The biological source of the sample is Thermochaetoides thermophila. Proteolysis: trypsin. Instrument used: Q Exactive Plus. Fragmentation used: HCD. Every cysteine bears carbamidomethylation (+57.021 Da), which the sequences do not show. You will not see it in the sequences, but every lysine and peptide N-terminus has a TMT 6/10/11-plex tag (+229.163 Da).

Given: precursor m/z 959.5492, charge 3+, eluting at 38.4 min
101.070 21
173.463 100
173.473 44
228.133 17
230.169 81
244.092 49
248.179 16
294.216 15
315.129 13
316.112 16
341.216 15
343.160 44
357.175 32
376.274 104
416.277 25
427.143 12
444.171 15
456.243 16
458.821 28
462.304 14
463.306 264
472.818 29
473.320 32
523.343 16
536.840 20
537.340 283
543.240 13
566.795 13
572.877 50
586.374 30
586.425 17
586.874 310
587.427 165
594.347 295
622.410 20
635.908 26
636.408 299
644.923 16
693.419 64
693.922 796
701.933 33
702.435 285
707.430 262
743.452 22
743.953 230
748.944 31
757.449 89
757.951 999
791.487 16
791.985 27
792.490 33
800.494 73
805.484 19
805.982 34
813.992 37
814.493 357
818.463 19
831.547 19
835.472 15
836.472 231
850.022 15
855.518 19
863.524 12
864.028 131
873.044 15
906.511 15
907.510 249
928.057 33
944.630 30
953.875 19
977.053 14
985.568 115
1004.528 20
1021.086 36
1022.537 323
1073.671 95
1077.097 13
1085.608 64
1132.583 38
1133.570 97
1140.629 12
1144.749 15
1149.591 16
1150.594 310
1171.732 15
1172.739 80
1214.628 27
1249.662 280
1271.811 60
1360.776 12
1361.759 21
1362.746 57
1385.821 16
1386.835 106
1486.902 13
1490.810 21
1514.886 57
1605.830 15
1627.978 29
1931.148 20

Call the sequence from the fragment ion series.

Precursor m/z 959.5492, charge 3+, neutral mass 2875.626 Da.

y series, read from the C-terminus, starting from water plus a proton (19.018):
y1 376.274: +357.256 = K(+229.16)
y2 463.306: +87.032 = S
y3 594.347: +131.041 = M
y4 707.430: +113.083 = L/I
y5 836.472: +129.042 = E
y6 907.510: +71.038 = A
y7 1022.537: +115.027 = D
y8 1150.594: +128.057 = Q
y9 1249.662: +99.068 = V
y10 1362.746: +113.084 = L/I
y11 1490.810: +128.064 = Q
y12 1605.830: +115.020 = D
Mass difference, last y ion to MH+: 1270.80 = a gap of unknown composition

b fragments, read from the N-terminus, starting with one proton (1.007):
b1 587.427: +586.420 = K(+229.16) with the terminal +229.16
b3 831.547: +244.120 = a gap that could be F + P, or L/I + M
b4 944.630: +113.083 = L/I
b5 1073.671: +129.041 = E
b6 1172.739: +99.068 = V
b7 1271.811: +99.072 = V
b8 1386.835: +115.024 = D
b9 1514.886: +128.051 = Q
b10 1627.978: +113.092 = L/I

The steps fix K{244.120}LEVVDQLVQDAELMSK, where a mass stands for residues that they leave open. Mass does not tell L from I, so L stands for either.

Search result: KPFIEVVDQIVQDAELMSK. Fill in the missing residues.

Gap 244.120 -> PF (244.121)
The peptide's calculated mass is 2875.634 Da.

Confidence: secure
Annotation: 101.070 (imm Q), 228.133 (internal VQ), 230.169 (tag ion), 244.092 (internal DQ), 294.216 (b1++), 315.129 (internal QDA), 316.112 (internal DAE), 341.216 (internal QIV), 343.160 (internal VDQ), 357.175 (internal DQI), 376.274 (y1), 416.277 (b3++), 444.171 (internal QDAE), 456.243 (internal VDQI), 463.306 (y2), 472.818 (b4++), 473.320 (b4++ isotope), 537.340 (b5++), 566.795 (y8-H2O++), 586.874 (b6++), 587.427 (b1), 594.347 (y3), 636.408 (b7++), 693.922 (b8++), 707.430 (y4), 748.944 (b9-H2O++), 757.951 (b9++), 805.484 (b10-H2O++), 805.982 (b10-NH3++), 814.493 (b10++), 818.463 (y5-H2O), 831.547 (b3), 836.472 (y5), 855.518 (b11-NH3++), 864.028 (b11++), 907.510 (y6), 928.057 (b12++), 944.630 (b4), 953.875 (p-NH3+++), 977.053 (b13-NH3++), 985.568 (b13++), 1004.528 (y7-H2O), 1021.086 (b14++), 1022.537 (y7), 1073.671 (b5), 1077.097 (b15-NH3++), 1085.608 (b15++), 1132.583 (y8-H2O), 1133.570 (y8-NH3), 1144.749 (a6), 1150.594 (y8), 1172.739 (b6), 1249.662 (y9), 1271.811 (b7), 1362.746 (y10), 1386.835 (b8), 1486.902 (a9), 1490.810 (y11), 1514.886 (b9), 1605.830 (y12), 1627.978 (b10)